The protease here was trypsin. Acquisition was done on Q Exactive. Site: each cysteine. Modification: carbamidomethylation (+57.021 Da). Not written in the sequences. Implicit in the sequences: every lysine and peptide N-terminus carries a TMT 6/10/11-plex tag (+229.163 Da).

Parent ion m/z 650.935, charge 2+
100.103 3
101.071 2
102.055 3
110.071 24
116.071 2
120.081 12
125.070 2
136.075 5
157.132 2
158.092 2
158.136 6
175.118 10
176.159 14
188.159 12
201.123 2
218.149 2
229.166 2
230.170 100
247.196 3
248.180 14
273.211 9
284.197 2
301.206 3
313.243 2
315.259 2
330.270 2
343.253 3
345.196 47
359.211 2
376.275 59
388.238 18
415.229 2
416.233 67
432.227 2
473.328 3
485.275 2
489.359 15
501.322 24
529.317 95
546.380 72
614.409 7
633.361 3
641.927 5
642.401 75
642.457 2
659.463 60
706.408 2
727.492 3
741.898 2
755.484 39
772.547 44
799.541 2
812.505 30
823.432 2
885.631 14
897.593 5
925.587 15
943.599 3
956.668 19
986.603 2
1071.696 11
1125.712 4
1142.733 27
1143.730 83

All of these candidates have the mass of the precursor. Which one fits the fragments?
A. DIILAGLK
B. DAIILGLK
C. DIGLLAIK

It is B, DAIILGLK. Matched b and y ions by option: 8 for A, 14 for B and 6 for C.

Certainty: 99%
Assigned peaks:
mz,ion
230.170,whole tag
284.197,internal-ILG
345.196,b1
376.275,y1
388.238,a2
416.233,b2
489.359,y2
501.322,a3
529.317,b3
546.380,y3
614.409,a4
641.927,p-H2O 2+
642.401,b4
659.463,y4
727.492,a5
755.484,b5
772.547,y5
812.505,b6
885.631,y6
897.593,a7
925.587,b7
956.668,y7